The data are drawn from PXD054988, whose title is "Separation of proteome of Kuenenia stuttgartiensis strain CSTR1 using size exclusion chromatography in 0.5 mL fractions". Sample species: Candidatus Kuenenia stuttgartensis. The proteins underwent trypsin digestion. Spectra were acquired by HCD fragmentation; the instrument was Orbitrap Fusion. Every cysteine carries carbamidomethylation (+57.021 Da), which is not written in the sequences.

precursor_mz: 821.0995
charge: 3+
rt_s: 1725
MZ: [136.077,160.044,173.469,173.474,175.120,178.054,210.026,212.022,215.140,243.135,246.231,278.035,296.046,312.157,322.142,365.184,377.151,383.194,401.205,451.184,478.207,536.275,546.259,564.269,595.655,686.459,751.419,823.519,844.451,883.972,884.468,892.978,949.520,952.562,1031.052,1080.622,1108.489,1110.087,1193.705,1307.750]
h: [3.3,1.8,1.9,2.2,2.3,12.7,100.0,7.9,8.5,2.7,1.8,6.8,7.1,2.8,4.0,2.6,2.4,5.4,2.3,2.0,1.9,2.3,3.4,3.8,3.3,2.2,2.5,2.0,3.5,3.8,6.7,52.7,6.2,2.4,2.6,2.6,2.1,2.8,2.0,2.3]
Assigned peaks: {"y1 +R": 175.120, "y6": 686.459, "y7 +H": 823.519, "y8 +E": 952.562, "y9 +Q": 1080.622, "y10 +L": 1193.705, "y11 +N": 1307.750, "y13 2+ +GH": 751.419, "y15 2+ +GE": 844.451, "y16 2+ +P": 892.978, "y17 2+ +I": 949.520, "y18 2+ +Y": 1031.052, "y20 2+ +SA": 1110.087, "b2 +EI": 243.135, "b4 +SA": 401.205, "b5 +Y": 564.269, "y16-H2O 2+": 883.972, "y16-NH3 2+": 884.468, "b3-H2O": 312.157, "b4-H2O": 383.194, "b5-H2O": 546.259, "a2": 215.140, "a5": 536.275, "int(SAY)": 322.142, "int(PGEGH)": 478.207, "immonium Y": 136.077}
Top hit: EISAYIPGEGHNLQEHSIVLVR
How sure: 99%
Chemical formula: C109H173N31O34 | Bonds covered: 13 of 21 | Residues the ladder does not order: E1-I2, S3-A4, G8-E9, G10-H11, S17-V21